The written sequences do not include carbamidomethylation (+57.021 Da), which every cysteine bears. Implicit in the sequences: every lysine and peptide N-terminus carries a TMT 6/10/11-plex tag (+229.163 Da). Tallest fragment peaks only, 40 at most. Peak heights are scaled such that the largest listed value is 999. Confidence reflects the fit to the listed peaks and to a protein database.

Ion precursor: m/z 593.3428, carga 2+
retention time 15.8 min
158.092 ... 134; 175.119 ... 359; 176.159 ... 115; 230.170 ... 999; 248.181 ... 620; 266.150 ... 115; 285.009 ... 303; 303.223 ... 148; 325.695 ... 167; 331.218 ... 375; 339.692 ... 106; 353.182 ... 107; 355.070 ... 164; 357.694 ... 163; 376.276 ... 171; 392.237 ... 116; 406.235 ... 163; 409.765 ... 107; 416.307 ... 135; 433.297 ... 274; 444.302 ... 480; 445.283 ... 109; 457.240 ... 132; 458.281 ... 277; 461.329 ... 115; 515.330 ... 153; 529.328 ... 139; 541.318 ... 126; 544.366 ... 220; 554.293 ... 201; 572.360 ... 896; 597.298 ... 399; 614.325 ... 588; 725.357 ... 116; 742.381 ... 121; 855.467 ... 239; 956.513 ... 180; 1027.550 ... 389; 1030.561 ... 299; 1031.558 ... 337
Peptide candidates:
* TLQPPASSR (0.99)
PTMs: only the fixed ones
Elemental formula: C48[13C]4H89N14[15N]O16
Calculated monoisotopic mass: 1184.6716 Da
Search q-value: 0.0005
From protein: Neurosecretory protein VGF (Vgf, P20156)
Protein positions: 556-564
Species: Rattus norvegicus
Order not fixed by the main ion series: P4-S8
Peak assignments: 175.119 [y1]; 614.325 [y6]; 742.381 [y7]; 855.467 [y8]; 331.218 [b1]; 444.302 [b2]; 572.360 [b3]; 158.092 [y1-NH3]; 597.298 [y6-NH3]; 725.357 [y7-NH3]; 303.223 [a1]; 416.307 [a2]; 544.366 [a3]; 266.150 [internal-PPA]; 353.182 [internal-PPAS]; 230.170 [whole tag]

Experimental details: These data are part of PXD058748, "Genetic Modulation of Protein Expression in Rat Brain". Source organism: Rattus norvegicus. Proteolysis was carried out with trypsin. Instrument and fragmentation method: Orbitrap Fusion, HCD.